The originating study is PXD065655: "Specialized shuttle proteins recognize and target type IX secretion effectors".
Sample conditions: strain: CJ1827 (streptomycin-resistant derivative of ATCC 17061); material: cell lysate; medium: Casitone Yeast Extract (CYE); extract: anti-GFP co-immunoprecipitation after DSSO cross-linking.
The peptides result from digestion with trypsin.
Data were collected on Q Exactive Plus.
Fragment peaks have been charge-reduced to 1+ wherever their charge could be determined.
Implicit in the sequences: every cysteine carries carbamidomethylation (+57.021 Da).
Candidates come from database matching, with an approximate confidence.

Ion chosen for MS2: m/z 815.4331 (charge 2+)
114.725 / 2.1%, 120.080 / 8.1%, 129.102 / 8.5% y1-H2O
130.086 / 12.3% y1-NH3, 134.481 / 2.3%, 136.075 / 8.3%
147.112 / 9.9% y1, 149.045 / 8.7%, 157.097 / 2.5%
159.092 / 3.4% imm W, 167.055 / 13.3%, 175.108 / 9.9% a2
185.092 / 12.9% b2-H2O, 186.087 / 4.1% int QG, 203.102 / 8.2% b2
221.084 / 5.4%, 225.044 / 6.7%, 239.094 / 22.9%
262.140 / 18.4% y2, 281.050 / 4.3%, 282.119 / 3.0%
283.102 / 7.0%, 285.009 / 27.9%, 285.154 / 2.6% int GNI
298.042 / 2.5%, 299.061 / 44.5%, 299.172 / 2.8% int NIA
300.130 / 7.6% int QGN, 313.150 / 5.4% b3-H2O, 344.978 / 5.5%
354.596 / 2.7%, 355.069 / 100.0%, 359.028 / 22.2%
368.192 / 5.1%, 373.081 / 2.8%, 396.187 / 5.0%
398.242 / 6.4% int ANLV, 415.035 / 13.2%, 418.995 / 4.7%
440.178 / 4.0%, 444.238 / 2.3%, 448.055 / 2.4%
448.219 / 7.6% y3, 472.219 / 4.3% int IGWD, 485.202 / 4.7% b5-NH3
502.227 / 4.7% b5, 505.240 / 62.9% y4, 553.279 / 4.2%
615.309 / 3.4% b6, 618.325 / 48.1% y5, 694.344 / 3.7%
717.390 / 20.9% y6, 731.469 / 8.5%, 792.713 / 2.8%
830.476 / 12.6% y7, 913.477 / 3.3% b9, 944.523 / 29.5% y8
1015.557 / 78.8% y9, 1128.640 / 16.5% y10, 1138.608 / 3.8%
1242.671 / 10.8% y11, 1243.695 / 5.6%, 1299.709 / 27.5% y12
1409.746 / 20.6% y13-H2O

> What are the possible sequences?
TTQGNIANLVIGWDK
Probability: 0.99

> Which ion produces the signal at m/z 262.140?
mz=262.140; ion=y2; description=the last 2 residues (DK), charge 1+

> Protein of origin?
DUF2911 domain-containing protein (SAMN05444388_11275, A0A1M5TY20), residues 163 to 177.